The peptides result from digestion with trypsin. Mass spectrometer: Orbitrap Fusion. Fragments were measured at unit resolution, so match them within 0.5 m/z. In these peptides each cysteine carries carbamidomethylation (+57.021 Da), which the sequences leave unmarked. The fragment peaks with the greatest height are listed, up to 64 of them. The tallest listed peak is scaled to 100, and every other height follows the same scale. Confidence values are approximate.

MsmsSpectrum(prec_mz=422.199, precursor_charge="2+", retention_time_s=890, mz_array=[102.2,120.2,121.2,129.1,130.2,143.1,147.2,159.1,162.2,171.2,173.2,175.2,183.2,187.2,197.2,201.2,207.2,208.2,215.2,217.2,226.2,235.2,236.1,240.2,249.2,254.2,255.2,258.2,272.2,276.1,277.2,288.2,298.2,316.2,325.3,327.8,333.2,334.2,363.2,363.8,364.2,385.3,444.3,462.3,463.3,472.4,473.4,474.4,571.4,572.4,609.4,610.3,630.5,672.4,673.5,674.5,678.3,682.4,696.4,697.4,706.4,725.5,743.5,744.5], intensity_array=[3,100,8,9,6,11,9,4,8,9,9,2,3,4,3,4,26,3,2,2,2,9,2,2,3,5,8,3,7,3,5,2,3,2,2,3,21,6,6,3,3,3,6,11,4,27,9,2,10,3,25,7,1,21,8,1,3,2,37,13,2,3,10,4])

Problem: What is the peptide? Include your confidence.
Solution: FSFEGEK
Conf.: 0.99
Not ruled out: none

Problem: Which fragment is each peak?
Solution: 129.1 [y1-H2O]; 147.2 [y1]; 207.2 [a2]; 217.2 [b2-H2O]; 235.2 [b2]; 258.2 [y2-H2O]; 276.1 [y2]; 316.2 [y3-NH3]; 333.2 [y3]; 444.3 [y4-H2O]; 462.3 [y4]; 463.3 [y4 isotope]; 609.4 [y5]; 610.3 [y5 isotope]; 678.3 [y6-H2O]; 696.4 [y6]; 697.4 [b6]

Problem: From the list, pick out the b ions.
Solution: b2 and b6.

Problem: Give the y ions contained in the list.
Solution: y1, y2, y3, y4, y5 and y6.